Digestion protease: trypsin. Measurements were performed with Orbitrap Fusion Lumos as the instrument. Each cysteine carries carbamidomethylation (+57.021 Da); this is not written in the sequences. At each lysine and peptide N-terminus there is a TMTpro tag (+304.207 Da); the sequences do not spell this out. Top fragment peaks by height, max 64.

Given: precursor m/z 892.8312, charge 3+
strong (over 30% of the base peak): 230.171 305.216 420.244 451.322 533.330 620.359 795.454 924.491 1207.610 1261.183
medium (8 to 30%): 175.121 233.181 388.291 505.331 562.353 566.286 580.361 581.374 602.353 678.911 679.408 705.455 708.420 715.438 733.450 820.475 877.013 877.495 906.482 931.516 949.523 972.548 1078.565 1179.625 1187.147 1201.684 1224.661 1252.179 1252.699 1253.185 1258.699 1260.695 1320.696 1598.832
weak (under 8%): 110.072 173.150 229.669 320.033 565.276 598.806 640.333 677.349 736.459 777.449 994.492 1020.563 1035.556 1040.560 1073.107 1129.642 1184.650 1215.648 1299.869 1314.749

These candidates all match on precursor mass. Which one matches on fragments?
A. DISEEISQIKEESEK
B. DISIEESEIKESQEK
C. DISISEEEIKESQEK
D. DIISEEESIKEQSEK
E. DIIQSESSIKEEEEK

C, that is, DISISEEEIKESQEK. Matched ions (b and y): 6 for A, 14 for B, 16 for C, 11 for D and 4 for E.

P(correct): 99%
Labelled peaks: 420.244 (b1), 620.359 (b3), 305.216 (whole tag), 451.322 (y1), 795.454 (y4), 1207.610 (b8), 533.330 (b2), 924.491 (y5), 580.361 (y2), 733.450 (b4), 820.475 (b5), 949.523 (b6), 1320.696 (b9), 1078.565 (b7), 602.353 (b3-H2O), 708.420 (y3), 505.331 (a2), 715.438 (b4-H2O), 705.455 (a4), 679.408 (y6 2+ isotope), 562.353 (y2-H2O), 678.911 (y6 2+), 906.482 (y5-H2O), 877.013 (b10 2+), 931.516 (b6-H2O), 972.548 (y11 2+), 1040.560 (b13-NH3 2+), 777.449 (y4-H2O), 1020.563 (y12-NH3 2+)